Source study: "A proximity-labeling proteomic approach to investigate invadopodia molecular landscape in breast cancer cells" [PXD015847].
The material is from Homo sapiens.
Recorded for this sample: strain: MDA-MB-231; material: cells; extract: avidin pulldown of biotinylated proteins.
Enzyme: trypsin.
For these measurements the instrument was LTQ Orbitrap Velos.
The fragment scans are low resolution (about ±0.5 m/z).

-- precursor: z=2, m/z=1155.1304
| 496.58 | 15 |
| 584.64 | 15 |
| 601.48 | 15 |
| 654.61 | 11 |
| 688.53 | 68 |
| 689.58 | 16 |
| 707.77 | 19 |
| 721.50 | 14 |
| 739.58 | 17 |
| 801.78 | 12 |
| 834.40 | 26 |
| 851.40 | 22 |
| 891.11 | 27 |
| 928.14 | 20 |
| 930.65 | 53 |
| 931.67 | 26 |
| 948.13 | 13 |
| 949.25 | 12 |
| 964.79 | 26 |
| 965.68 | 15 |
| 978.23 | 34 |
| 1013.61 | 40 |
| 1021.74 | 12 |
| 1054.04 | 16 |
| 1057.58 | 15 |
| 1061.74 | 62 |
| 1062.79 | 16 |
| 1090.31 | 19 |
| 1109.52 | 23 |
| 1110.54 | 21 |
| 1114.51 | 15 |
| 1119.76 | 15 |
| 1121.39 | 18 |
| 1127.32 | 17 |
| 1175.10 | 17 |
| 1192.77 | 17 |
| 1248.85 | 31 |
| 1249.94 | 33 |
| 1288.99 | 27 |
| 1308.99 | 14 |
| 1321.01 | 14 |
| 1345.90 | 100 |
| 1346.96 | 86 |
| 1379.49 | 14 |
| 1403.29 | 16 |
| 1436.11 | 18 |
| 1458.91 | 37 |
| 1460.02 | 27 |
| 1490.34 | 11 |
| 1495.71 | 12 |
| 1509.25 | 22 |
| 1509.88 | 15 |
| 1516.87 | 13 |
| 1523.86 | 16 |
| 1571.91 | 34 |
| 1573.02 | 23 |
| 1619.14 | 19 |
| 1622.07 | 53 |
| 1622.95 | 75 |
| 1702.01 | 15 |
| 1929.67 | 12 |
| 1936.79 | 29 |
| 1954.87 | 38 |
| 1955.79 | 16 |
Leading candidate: [Carbamidomethyl]-NLAGPVEIIGNIMEISNLLNK
Match probability: 60%
Lower-ranked matches: NLAGPVE[Carbamidomethyl]IIGNIMEISNLLNK [5%]; anything else [35%]
The doubt is over which residue is modified.
Precursor neutral mass: 2308.246 Da
Identified fragments (top candidate): y5 at 601.48, y6 at 688.53, y6 13C at 689.58, b7-NH3 at 721.50, y7 at 801.78, y15^2 at 851.40, y8 at 930.65, y8 13C at 931.67, b9 at 964.79, b9 13C at 965.68, b10 at 1021.74, y9 at 1061.74, y9 13C at 1062.79, b12 at 1248.85, y11 at 1288.99, y12 at 1345.90, y12 13C at 1346.96, y13 at 1458.91, y13 13C at 1460.02, y14 at 1571.91, y14 13C at 1573.02, b15 at 1622.07